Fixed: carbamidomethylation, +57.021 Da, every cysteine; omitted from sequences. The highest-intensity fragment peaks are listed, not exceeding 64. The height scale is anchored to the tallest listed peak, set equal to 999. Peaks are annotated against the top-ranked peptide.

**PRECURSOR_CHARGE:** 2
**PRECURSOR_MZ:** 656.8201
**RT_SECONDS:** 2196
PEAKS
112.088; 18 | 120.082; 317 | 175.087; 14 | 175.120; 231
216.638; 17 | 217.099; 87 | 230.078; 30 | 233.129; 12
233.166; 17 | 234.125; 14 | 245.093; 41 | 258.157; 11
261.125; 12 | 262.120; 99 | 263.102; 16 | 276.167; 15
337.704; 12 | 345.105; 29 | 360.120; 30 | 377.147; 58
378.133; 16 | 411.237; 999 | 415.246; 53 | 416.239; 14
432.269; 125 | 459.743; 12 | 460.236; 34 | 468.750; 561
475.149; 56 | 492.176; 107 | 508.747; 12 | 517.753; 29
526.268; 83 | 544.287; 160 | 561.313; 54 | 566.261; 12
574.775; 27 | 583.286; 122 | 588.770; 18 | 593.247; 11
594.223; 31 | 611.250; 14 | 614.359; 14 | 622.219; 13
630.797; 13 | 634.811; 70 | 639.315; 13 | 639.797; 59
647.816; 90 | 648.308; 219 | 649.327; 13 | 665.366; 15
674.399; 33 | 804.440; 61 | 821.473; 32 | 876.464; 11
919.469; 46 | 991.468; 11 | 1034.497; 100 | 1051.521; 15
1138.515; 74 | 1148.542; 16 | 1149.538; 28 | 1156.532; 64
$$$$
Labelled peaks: y6 2+ 411.237, y7 2+ 468.750, imm F 120.082, y1 175.120, precursor-NH3 2+ 648.308, y4-NH3 544.287, y3 432.269, y9 2+ 583.286, b4 492.176, y8-NH3 1034.497, b2 262.120, precursor-H2O 2+ 647.816, y8 2+ 526.268, b9 1138.515, y6-NH3 804.440, b3 377.147, b4-NH3 475.149, y4 561.313, y3-NH3 415.246, y7-NH3 919.469, b2-NH3 245.093, y7-NH3 2+ 460.236, y5 674.399, y6 821.473, b3-NH3 360.120, int(ND) 230.078, y8-NH3 2+ 517.753, int(NDD) 345.105, y9-NH3 2+ 574.775, imm R-NH3 112.088, int(DDF) 378.133, y9-NH3 1148.542, int(DF) 263.102, y8 1051.521, a2 234.125, b5-NH3 622.219, y7-H2O 2+ 459.743, y5 2+ 337.704, int(TR) 258.157
Likeliest peptide: FNDDFIETRR
How sure: firm, 99%
Other candidates: none in contention
Formula: C57H85N17O19 | Calculated mass: 1311.6208 Da | Intensity explained: 87% | Protein match: Sorting nexin-7 (SNX7, Q9UNH6) | Residues: 109-118 | Species: Homo sapiens

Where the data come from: The sample is from Homo sapiens. Digestion was done with trypsin. Fragmentation technique: HCD.